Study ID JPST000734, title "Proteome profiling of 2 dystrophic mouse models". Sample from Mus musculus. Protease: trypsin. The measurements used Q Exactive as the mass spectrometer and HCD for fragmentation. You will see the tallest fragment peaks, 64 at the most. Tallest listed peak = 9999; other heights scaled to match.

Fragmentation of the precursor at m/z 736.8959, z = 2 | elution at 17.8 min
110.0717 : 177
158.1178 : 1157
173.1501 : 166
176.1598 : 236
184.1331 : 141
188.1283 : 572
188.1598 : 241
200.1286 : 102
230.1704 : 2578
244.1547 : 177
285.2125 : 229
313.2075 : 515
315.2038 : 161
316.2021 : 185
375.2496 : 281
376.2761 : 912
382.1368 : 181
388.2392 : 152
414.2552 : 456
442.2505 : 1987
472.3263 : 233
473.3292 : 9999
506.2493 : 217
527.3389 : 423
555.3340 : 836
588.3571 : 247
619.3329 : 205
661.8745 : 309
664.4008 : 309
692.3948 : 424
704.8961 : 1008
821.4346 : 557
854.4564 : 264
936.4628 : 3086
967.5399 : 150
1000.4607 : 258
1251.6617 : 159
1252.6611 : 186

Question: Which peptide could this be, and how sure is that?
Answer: (tmt)-M(ox)EIHEDPK(tmt)
Certainty: 0.99

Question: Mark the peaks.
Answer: 110.0717: immonium H, 230.1704: whole tag, 376.2761: y1, 382.1368: internal HED, 442.2505: b2-CH4SO, 473.3292: y2, 506.2493: b2, 555.3340: b3-CH4SO, 588.3571: y3, 619.3329: b3, 692.3948: b4-CH4SO, 704.8961: prec-CH4SO 2+, 821.4346: b5-CH4SO, 854.4564: y5, 936.4628: b6-CH4SO, 967.5399: y6, 1000.4607: b6

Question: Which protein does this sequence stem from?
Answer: Myosin-binding protein C, fast-type (Mybpc2, Q5XKE0), residues 1081 to 1088.

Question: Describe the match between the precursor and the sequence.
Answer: The m/z should be 736.8946 in theory, so the error is +1.8 ppm.

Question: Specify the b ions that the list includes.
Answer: b2, b3 and b6.

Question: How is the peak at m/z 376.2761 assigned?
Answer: The m/z 376.2761 peak is y1, meaning the last residue (K), charge 1+.